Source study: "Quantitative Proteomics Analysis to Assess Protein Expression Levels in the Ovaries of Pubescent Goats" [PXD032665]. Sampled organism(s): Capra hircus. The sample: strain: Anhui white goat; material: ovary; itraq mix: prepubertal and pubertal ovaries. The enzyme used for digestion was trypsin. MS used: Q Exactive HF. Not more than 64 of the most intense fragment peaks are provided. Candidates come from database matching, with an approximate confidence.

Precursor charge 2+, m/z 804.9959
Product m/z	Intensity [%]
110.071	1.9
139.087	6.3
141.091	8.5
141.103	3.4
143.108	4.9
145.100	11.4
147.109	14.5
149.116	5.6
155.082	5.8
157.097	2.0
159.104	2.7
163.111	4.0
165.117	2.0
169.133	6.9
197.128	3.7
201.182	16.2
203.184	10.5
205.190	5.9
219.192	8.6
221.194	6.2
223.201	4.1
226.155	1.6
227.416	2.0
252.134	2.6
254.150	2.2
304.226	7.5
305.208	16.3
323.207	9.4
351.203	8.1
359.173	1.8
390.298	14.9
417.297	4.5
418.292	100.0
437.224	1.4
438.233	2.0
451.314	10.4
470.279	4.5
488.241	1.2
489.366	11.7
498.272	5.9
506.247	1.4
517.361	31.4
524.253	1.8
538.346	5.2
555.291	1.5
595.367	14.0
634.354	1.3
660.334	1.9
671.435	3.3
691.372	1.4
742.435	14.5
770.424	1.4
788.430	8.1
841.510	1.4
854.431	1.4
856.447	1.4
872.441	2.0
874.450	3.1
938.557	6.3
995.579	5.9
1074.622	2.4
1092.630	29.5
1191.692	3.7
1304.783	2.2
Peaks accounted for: int(PG) at 155.082, int(VP-CO) at 169.133, int(VP) at 197.128, int(PGP) at 252.134, int(VPG) at 254.150, tag ion at 305.208, int(VPGP) at 351.203, a1 at 390.298, b1 at 418.292, y1 at 451.314, a2 at 489.366, b2 at 517.361, y2 at 538.346, int(PGPVFG) at 555.291, y3 at 595.367, b4 at 671.435, y4 at 742.435, y5 at 841.510, y6 at 938.557, y7 at 995.579, y8-H2O at 1074.622, y8 at 1092.630, y9 at 1191.692
Top hit: (+304.21)-LVPGPVFGSK(+304.21) (prob. 99%)
Modifications: an iTRAQ 8-plex tag on the N-terminus and an iTRAQ 8-plex tag on K10
Monoisotopic mass: 1607.9860 Da
Explained intensity: 62%
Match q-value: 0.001
Neutral mass: 1607.977 Da
Order not shown by the fragments: none